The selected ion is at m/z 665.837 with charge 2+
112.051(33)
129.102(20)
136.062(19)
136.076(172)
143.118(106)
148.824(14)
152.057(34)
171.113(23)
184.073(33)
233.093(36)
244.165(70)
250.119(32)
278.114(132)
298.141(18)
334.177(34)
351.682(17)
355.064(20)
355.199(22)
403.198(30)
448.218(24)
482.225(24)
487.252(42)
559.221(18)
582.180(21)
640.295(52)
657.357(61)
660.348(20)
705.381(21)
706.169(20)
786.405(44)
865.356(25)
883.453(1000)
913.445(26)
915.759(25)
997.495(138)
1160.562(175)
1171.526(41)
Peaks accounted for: 244.165 [y2 +PK]; 487.252 [y4 +NE]; 657.357 [y6 +AV]; 786.405 [y7 +E]; 883.453 [y8 +P]; 997.495 [y9 +N]; 1160.562 [y10 +Y]; 171.113 [b2 +AV]; 334.177 [b3 +Y]; 448.218 [b4 +N]; 129.102 [y1-H2O]; 355.199 [y3-H2O]; 143.118 [a2]; 250.119 [internal YN-CO]; 278.114 [internal YN]; 298.141 [internal PEA]; 640.295 [internal PEAVNE]; 136.076 [Y immonium]
Match: AVYNPEAVNEPK
Confidence: almost certain
Alternative assignments: n/a
Mods: none; Monoisotopic mass: 1329.6565 Da; Matched intensity: 82%; Bond coverage: 7 of 11; Protein: Nuclear inhibitor of protein phosphatase 1 (PPP1R8, Q12972); Organism: Homo sapiens; Measured neutral mass: 1329.659 Da

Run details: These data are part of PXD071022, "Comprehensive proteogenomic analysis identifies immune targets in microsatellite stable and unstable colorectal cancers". Sample from Homo sapiens. Data were acquired on peptides that had not been treated with a protease. MS/MS acquired on Orbitrap Ascend.